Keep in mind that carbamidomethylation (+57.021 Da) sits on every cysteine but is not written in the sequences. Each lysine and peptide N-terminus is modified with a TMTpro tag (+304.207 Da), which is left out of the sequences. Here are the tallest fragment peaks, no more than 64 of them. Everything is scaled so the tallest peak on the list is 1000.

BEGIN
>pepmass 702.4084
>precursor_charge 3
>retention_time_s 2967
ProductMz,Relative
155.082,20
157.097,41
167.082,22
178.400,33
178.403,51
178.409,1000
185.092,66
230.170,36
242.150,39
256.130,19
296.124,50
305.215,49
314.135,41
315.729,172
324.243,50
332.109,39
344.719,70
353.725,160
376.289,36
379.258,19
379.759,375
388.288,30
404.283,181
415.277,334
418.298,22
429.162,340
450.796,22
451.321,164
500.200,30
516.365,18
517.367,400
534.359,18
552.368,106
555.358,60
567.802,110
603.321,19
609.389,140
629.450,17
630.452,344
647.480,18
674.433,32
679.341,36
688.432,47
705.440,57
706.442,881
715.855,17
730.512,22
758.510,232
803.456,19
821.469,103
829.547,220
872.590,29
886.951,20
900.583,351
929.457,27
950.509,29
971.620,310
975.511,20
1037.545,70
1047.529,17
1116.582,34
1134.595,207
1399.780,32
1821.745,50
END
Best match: VLLQAAAPSEDPGTK, 0.99
Modifications: only the fixed ones
Elemental formula: C81[13C]14H159N19[15N]4O29
Monoisotopic mass: 2104.2025 Da
Mass error: +0.4 ppm
Explained intensity: 66%
Cleavages seen: 14 of 14
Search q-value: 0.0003
Taxon: Homo sapiens
Observed mass: 2104.203 Da
Specificity: one end was not made by the enzyme
Order not fixed by the main ion series: none
Interpreted peaks: 155.082: internal PG | 157.097: internal PS-CO | 167.082: internal PS-H2O | 185.092: internal PS | 242.150: internal LQ | 256.130: internal APS | 296.124: internal PSE-H2O | 305.215: tag ion | 314.135: internal PSE | 332.109: internal SED | 344.719: y4-H2O^2+ | 353.725: y4^2+ | 376.289: a1 | 404.283: b1 | 429.162: internal PSED | 451.321: y1 | 517.367: b2 | 534.359: y2-H2O | 552.368: y2 | 567.802: y8^2+ | 603.321: y9^2+ | 609.389: y3 | 630.452: b3 | 688.432: y4-H2O | 706.442: y4 | 730.512: a4 | 758.510: b4 | 803.456: y5-H2O | 821.469: y5 | 829.547: b5 | 872.590: a6 | 900.583: b6 | 950.509: y6 | 971.620: b7 | 1037.545: y7 | 1116.582: y8-H2O | 1134.595: y8 | 1399.780: b11

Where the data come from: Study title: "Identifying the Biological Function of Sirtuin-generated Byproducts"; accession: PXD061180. Source species: Homo sapiens. Conditions of this sample: strain: HCT116; material: cell lysate; extract: soluble fraction after 48-58 °C heat gradient; multiplexed treatments: water control, O-acetyl-ADP-ribose, ADP-ribose, nicotinamide, NAD, AMP (1 mM each). Proteins were digested with trypsin. Acquisition details: instrument Orbitrap Fusion Lumos, fragmentation HCD.